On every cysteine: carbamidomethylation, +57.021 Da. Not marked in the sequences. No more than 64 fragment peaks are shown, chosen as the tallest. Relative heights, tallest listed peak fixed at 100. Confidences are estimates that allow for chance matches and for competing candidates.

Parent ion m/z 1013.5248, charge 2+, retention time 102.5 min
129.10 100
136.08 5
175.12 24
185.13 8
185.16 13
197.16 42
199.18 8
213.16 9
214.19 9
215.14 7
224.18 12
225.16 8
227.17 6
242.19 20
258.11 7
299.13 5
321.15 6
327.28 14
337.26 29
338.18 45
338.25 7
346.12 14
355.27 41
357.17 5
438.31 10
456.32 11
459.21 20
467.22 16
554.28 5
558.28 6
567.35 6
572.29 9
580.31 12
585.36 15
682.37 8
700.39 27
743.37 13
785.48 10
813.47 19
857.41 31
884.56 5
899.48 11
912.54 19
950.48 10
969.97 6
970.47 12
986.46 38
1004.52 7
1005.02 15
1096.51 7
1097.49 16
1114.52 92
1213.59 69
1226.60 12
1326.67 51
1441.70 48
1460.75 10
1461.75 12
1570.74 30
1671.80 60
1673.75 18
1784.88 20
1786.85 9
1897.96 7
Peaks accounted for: immonium Y = 136.08; y1 = 175.12; internal-LV-CO = 185.16; internal-LI-CO = 199.18; internal-LV = 213.16; a2 = 214.19; internal-IT = 215.14; b2-H2O = 224.18; b2-NH3 = 225.16; internal-LI = 227.17; b2 = 242.19; internal-QE = 258.11; y2-NH3 = 321.15; a3 = 327.28; b3-H2O = 337.26; y2 = 338.18; b3-NH3 = 338.25; internal-TED = 346.12; b3 = 355.27; internal-VQE = 357.17; b4-H2O = 438.31; b4 = 456.32; internal-ITED = 459.21; y3 = 467.22; b5-H2O = 567.35; y4 = 580.31; b5 = 585.36; b6-H2O = 682.37; b6 = 700.39; y5 = 743.37; a7 = 785.48; b7 = 813.47; y6 = 857.41; b8 = 912.54; y7 = 986.46; p-H2O++ = 1004.52; p-NH3++ = 1005.02; y8-H2O = 1096.51; y8-NH3 = 1097.49; y8 = 1114.52; y9 = 1213.59; y10 = 1326.67; y11 = 1441.70; y12 = 1570.74; y13 = 1671.80; y14 = 1784.88; y15 = 1897.96
Hits:
  KLITEDLVQENYLEYR (0.99)
Calculated monoisotopic mass: 2025.0419 Da
Explained intensity: 78%
Backbone bonds with an ion: 15 of 15
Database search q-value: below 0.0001
Observed mass: 2025.035 Da

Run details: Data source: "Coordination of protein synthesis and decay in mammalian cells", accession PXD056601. The material is from Mus musculus. Protein cleavage by trypsin. The measurements used Orbitrap Exploris 480 as the mass spectrometer and HCD for fragmentation.